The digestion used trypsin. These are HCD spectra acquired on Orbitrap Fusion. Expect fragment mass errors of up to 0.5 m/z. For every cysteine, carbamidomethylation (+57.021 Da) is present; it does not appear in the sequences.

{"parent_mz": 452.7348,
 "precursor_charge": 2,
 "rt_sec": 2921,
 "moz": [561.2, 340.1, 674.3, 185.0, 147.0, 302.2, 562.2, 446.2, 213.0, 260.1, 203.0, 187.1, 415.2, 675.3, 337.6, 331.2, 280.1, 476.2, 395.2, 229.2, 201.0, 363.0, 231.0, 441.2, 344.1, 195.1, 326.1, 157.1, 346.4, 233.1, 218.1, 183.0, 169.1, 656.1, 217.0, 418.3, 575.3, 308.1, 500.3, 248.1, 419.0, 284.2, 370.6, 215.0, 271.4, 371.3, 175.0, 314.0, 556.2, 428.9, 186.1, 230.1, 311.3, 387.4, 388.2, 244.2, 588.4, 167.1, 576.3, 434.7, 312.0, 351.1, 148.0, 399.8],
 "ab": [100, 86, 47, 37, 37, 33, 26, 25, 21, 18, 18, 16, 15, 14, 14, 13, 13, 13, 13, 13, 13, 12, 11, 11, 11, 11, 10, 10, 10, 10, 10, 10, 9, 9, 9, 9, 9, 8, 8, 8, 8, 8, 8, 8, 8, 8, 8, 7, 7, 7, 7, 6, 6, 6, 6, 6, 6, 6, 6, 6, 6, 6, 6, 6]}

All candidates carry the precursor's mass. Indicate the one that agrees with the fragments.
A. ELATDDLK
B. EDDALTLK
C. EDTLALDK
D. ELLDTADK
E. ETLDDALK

E, peptide ETLDDALK. Matched fragment ions of the b and y series: 6 for A, 3 for B, 5 for C, 5 for D and 10 for E.

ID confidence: 0.99
Matched peaks:
y(1)+	147.0
y(2)+	260.1
y(3)+	331.2
y(4)+	446.2
y(5)+	561.2
y(6)+	674.3
y(6)++	337.6
b(2)+	231.0
b(3)+	344.1
b(2)-H2O+	213.0
b(3)-H2O+	326.1
b(4)-H2O+	441.2
b(5)-H2O+	556.2
a(2)+	203.0
y(5)+ M+1	562.2
y(6)+ M+1	675.3